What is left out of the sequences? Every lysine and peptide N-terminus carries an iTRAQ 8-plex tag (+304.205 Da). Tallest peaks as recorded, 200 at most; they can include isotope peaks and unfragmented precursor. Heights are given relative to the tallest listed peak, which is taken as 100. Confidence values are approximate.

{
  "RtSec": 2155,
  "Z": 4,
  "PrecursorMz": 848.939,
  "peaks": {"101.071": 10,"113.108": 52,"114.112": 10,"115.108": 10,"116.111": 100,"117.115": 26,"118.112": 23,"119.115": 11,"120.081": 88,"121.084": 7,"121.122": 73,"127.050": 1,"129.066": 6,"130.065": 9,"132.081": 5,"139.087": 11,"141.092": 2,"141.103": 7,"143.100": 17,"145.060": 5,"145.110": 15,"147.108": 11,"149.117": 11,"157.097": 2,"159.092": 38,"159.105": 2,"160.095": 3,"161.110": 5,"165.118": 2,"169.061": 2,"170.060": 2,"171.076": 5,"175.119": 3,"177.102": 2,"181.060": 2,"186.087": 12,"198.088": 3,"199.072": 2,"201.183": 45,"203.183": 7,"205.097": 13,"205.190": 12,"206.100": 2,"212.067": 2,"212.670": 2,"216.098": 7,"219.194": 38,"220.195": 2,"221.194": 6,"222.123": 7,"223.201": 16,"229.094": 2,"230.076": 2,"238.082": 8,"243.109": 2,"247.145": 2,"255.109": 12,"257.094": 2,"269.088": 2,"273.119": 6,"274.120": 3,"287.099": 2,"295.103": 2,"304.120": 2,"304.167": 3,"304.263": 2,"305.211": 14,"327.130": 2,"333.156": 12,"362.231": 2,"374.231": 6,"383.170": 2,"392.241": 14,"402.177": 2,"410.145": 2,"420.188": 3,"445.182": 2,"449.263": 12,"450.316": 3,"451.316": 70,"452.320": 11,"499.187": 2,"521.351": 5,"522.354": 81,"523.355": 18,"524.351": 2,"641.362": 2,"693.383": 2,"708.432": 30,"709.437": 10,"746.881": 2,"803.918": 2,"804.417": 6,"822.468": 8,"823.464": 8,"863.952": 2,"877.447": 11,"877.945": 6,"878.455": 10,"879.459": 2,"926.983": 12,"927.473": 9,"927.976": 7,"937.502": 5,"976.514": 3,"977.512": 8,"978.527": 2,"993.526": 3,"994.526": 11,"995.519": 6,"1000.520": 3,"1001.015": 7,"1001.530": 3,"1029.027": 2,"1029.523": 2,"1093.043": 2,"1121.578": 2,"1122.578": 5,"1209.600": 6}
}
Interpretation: SGPFGQVFRPDNFVFGQSGAGNNWAK
Confidence: confident
Other possibilities: none close
Modified residues: only the fixed ones | Share of listed intensity explained: 59% | Observed mass: 3391.727 Da | Order not fixed by the main ion series: P3-F4, G5-D11, G19-A20, G21-N22
Explained peaks: 101.071 imm. Q | 113.108 reporter | 114.112 reporter | 115.108 reporter | 116.111 reporter | 117.115 reporter | 118.112 reporter | 119.115 reporter | 121.122 reporter | 159.092 imm. W | 160.095 imm. W M+1 | 186.087 int GAG | 198.088 int SGA-H2O | 216.098 int SGA | 243.109 int AGN | 255.109 int GQS-H2O | 273.119 int GQS | 305.211 intact tag | 327.130 int PDN | 333.156 int FGQ | 392.241 b1 | 420.188 int FGQS | 449.263 b2 | 451.316 y1 | 452.320 y1 M+1 | 522.354 y2 | 523.355 y2 M+1 | 693.383 b4 | 708.432 y3 | 709.437 y3 M+1 | 746.881 b11++ | 803.918 b12++ | 822.468 y4 | 823.464 y4 M+1 | 877.447 b13++ | 877.945 b13++ M+1 | 926.983 b14++ | 976.514 y6-NH3 | 993.526 y6 | 1000.520 b15++ | 1001.015 b15++ M+1 | 1029.027 b16++ | 1029.523 b16++ M+1 | 1093.043 b17++ | 1121.578 y8

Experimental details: Organism: Acanthochromis polyacanthus. Experimental condition: material: whole brain; time: juvenile, 5 weeks old; extract: protein, tryptic peptides, SCX fractionated; mixed channels: control and elevated CO2 (short-term, long-term, inter-generational) for sensitive and tolerant parental phenotypes. Proteolysis was carried out with trypsin. The data come from Q Exactive HF.